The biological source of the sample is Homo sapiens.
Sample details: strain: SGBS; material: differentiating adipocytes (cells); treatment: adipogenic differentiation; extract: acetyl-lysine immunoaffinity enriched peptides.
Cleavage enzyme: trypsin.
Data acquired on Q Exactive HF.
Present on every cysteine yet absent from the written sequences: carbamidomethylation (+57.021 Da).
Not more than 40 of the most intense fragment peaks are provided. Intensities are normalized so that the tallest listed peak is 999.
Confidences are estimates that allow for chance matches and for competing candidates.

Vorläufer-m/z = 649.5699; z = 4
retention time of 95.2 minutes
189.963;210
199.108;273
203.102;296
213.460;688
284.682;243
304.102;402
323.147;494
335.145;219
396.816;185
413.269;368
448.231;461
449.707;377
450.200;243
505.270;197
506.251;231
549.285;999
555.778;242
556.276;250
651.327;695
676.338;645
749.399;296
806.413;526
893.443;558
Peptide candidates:
  TTPTYGDLNHLVSATMSGVTTCLR - 90%
Mods: only the fixed ones | Elemental formula: C109H179N31O38S2 | Monoisotopic mass: 2594.2469 Da | Precursor error: +1.4 ppm | Explained intensity: 34% | Backbone bonds with an ion: 6 of 23
Fragment assignments:
189.963;210 "unassigned"
199.108;273 "unassigned"
203.102;296 "b2"
213.460;688 "unassigned"
284.682;243 "unassigned"
304.102;402 "unassigned"
323.147;494 "unassigned"
335.145;219 "unassigned"
396.816;185 "unassigned"
413.269;368 "unassigned"
448.231;461 "y3"
449.707;377 "unassigned"
450.200;243 "unassigned"
505.270;197 "unassigned"
506.251;231 "unassigned"
549.285;999 "y4"
555.778;242 "unassigned"
556.276;250 "unassigned"
651.327;695 "unassigned"
676.338;645 "unassigned"
749.399;296 "y6"
806.413;526 "y7"
893.443;558 "y8"